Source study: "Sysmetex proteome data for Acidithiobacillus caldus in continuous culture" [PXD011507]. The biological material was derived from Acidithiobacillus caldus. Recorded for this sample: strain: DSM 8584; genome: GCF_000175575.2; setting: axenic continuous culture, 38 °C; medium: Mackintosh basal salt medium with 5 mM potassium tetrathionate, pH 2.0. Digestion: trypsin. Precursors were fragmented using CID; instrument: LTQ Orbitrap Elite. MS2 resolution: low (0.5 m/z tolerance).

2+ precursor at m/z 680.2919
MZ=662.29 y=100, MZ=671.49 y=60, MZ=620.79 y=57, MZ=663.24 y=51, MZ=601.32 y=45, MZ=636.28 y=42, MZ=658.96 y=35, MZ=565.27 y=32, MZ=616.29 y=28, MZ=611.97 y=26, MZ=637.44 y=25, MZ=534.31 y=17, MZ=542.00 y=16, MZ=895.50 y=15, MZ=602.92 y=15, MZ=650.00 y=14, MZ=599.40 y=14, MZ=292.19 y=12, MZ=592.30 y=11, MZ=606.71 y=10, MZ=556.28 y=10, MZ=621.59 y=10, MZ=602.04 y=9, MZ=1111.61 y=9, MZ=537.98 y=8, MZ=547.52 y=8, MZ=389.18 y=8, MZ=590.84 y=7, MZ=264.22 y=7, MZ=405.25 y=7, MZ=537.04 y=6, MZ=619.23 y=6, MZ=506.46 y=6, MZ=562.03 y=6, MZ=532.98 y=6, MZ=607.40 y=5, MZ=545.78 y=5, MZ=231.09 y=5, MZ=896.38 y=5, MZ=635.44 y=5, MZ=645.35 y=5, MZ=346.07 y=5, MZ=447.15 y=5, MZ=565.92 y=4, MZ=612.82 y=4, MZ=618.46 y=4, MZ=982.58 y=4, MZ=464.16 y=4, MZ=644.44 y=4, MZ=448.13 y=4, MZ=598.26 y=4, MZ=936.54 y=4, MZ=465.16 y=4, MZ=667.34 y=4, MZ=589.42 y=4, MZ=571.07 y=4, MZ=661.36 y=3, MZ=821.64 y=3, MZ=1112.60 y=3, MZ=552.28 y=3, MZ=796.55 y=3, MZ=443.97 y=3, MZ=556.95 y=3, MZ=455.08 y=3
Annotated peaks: 936.54: y8, 565.92: y10++, 601.32: y11++, 667.34: b6, 895.50: b8, 982.58: b9, 1111.61: b10, 556.28: b10++, 620.79: b11++, 231.09: y2-H2O, 447.15: y4-H2O, 592.30: y11-H2O++, 671.49: precursor-H2O++, 896.38: b8 isotope
Best hit: (+43.01)-DAGHDKEVSEET [75%]
Precursor neutral mass: 1358.569 Da